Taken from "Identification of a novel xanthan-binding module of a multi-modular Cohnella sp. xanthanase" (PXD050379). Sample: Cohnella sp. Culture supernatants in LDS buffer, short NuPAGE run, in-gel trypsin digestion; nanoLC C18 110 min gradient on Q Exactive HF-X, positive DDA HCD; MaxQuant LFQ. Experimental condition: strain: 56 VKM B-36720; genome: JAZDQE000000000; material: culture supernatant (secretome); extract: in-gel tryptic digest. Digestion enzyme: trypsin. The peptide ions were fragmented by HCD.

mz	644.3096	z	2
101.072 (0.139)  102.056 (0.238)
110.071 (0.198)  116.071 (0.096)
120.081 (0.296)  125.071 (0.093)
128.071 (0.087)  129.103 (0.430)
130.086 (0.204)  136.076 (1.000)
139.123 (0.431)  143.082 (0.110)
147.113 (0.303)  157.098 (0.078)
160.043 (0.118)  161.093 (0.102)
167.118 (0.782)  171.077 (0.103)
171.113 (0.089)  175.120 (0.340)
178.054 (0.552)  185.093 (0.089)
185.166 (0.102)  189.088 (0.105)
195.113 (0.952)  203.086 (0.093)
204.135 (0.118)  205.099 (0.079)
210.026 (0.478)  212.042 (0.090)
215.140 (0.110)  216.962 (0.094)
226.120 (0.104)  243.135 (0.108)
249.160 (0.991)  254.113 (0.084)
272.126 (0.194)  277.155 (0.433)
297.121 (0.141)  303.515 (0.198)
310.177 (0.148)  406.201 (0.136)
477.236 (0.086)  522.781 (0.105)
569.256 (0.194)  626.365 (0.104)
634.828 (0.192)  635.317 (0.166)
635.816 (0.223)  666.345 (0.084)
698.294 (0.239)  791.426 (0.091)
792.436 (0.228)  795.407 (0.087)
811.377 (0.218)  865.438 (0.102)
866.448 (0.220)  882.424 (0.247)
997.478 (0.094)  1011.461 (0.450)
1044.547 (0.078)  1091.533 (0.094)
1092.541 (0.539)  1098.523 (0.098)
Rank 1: YLEAIESGDYK
Chance of being right: 99%
Alternative assignments: none found
Molecular formula: C58H86N12O21
Calculated mass: 1286.6030 Da
Mass error: +1.2 ppm
Intensity explained: 36%
Backbone bonds with an ion: 7 of 10
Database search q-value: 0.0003
Precursor neutral mass: 1286.605 Da
Peak assignments: 147.11 = y1, 310.18 = y2, 569.26 = y5, 698.29 = y6, 811.38 = y7, 882.42 = y8, 1011.46 = y9, 277.16 = b2, 406.20 = b3, 477.24 = b4, 129.10 = y1-H2O, 130.09 = y1-NH3, 249.16 = a2, 102.06 = immonium E, 136.08 = immonium Y